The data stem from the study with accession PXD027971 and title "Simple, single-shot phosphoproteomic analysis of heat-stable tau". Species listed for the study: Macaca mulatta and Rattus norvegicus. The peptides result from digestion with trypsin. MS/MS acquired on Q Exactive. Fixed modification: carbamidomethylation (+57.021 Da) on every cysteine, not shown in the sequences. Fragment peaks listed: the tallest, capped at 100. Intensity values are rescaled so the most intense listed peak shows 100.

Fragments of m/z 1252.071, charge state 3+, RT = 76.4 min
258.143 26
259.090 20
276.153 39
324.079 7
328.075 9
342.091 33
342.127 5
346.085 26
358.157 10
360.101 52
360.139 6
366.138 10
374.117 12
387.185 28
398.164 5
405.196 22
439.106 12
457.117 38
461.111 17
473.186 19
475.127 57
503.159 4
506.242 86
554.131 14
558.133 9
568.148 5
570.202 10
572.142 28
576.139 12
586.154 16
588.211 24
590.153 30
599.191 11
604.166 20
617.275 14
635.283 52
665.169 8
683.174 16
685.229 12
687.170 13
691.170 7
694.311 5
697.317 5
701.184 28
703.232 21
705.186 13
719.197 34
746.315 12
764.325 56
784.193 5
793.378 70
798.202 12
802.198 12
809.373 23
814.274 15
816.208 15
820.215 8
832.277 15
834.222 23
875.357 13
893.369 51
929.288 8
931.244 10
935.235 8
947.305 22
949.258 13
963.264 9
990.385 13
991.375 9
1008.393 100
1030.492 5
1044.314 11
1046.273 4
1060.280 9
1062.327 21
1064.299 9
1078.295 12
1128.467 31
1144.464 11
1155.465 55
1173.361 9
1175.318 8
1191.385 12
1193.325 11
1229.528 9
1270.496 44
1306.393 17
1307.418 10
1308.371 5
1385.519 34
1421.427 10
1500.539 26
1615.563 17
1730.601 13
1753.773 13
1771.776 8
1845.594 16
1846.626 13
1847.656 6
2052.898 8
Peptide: LDEDDDEDDEDDEDDEDDDDDDFDEEETEEK (99%)
Modifications: none | Formula: C143H196N32O87 | Monoisotopic mass: 3753.1896 Da | Share of listed intensity explained: 61% | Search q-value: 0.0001 | Protein: Nucleophosmin (Npm1, P13084) | Taxon: Rattus norvegicus | Observed mass: 3753.191 Da | Stretches of unproven order: L1-E3, E13-D17, E30-K31
Annotation: 276.15 = y2, 405.20 = y3, 506.24 = y4, 635.28 = y5, 764.33 = y6, 893.37 = y7, 1008.39 = y8, 1155.47 = y9, 1270.50 = y10, 1385.52 = y11, 1500.54 = y12, 1615.56 = y13, 1730.60 = y14, 358.16 = b3, 473.19 = b4, 588.21 = b5, 703.23 = b6, 832.28 = b7, 947.31 = b8, 1062.33 = b9, 1191.39 = b10, 1306.39 = b11, 1421.43 = b12, 258.14 = y2-H2O, 387.19 = y3-H2O, 617.28 = y5-H2O, 746.32 = y6-H2O, 875.36 = y7-H2O, 990.39 = y8-H2O, 991.38 = y8-NH3, 570.20 = b5-H2O, 685.23 = b6-H2O, 814.27 = b7-H2O, 929.29 = b8-H2O, 1044.31 = b9-H2O, 1173.36 = b10-H2O, 259.09 = internal-EE, 342.09 = internal-DED-H2O, 342.13 = internal-EET-H2O, 346.09 = internal-DDD, 360.10 = internal-DED, 360.14 = internal-EET, 374.12 = internal-DEE, 461.11 = internal-DDDD, 475.13 = internal-DEDD, 503.16 = internal-DEEE